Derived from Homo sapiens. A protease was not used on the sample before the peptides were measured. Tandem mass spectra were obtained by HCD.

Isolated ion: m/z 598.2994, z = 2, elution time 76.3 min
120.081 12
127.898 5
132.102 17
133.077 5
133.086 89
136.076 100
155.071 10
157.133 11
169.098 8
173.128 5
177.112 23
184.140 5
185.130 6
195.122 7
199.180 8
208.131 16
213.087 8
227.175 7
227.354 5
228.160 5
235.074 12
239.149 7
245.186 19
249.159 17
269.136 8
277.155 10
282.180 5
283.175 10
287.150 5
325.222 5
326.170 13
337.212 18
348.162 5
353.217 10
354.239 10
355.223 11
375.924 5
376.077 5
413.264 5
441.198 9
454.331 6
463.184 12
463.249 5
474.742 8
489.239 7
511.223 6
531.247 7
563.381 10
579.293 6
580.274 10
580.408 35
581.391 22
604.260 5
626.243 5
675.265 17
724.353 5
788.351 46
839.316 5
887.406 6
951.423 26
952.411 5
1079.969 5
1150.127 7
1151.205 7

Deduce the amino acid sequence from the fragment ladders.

The precursor at m/z 598.2994 with charge 2+ has a neutral mass of 1194.584 Da.

Start at 1.007 (a proton) and follow the b series from the N-terminus:
b2 235.074: +234.067 = a mass that would fit C + M, or M(+15.99) + S
b3 348.162: +113.088 = L/I
b4 463.184: +115.022 = D
b6 675.265: +212.081 = a mass that would fit D + P
b7 788.351: +113.086 = L/I
b8 951.423: +163.072 = Y
Gap between the last b ion and the whole peptide (MH+, less water): 226.16 = a gap consistent with L/I + L/I

These steps get as far as <234.067>LD<212.081>LY<226.16>, leaving the gaps open. Mass does not tell L from I, so L stands for either.

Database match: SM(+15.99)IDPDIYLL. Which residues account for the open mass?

234.067: SM(+15.99), 234.067 by calculation
212.081: PD, 212.080 by calculation
226.16: LL, 226.168 by calculation
Peptide mass: 1194.584 Da (calculated).

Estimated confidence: 99%
Assigned peaks:
  132.102 y1
  136.076 immonium Y
  227.175 y2-H2O
  235.074 b2
  245.186 y2
  326.170 int. IDP
  348.162 b3
  441.198 int. IDPD
  463.184 b4
  675.265 b6
  724.353 b7-CH4SO
  788.351 b7
  951.423 b8